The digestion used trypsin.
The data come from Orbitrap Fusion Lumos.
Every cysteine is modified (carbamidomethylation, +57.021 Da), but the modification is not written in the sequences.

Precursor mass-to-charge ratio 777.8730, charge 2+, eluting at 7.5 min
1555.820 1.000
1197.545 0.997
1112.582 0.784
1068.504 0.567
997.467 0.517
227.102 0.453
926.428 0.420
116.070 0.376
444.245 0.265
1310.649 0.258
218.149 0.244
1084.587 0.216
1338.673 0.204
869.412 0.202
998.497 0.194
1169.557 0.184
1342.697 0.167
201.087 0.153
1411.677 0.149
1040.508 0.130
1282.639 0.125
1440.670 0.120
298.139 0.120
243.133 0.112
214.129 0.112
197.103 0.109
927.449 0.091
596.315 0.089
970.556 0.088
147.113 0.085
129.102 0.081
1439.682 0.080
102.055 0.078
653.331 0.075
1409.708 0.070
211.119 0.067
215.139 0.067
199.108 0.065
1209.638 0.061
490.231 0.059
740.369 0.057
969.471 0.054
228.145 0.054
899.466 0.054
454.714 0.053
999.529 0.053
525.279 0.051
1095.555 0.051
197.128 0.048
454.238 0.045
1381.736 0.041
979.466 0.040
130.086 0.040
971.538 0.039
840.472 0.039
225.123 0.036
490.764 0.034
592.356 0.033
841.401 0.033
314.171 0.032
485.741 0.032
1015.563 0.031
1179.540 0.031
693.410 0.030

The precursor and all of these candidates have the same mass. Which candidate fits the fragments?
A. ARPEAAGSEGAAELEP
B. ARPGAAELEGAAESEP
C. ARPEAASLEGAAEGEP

Candidate A, ARPEAAGSEGAAELEP. b and y ions with a match: 14 for A, 5 for B and 7 for C.

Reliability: secure
Annotation: 102.055 is immonium E, 116.070 is y1, 201.087 is EA internal, 211.119 is b2-17, 215.139 is EL-28 internal, 225.123 is EL-18 internal, 227.102 is y2-18, 228.145 is b2, 243.133 is EL internal, 298.139 is PEA internal, 314.171 is AEL internal, 454.238 is b4, 454.714 is b10-18(2+), 490.231 is b11-18(2+), 525.279 is b5, 596.315 is b6, 653.331 is b7, 740.369 is b8, 869.412 is b9, 926.428 is b10, 969.471 is a11, 979.466 is b11-18, 997.467 is b11, 1040.508 is a12, 1068.504 is b12, 1169.557 is a13, 1179.540 is b13-18, 1197.545 is b13, 1282.639 is a14, 1310.649 is b14, 1411.677 is a15, 1439.682 is b15
Probable co-eluting peptide: GRPPIATFSANPEAK, charge 2, m/z 778.41; its peaks: 147.113 is y1, 214.129 is b2, 218.149 is y2, 444.245 is y4, 592.356 is b6, 840.472 is b8, 1112.582 is b11, 1209.638 is b12, 1338.673 is b13, 1342.697 is y13, 1409.708 is b14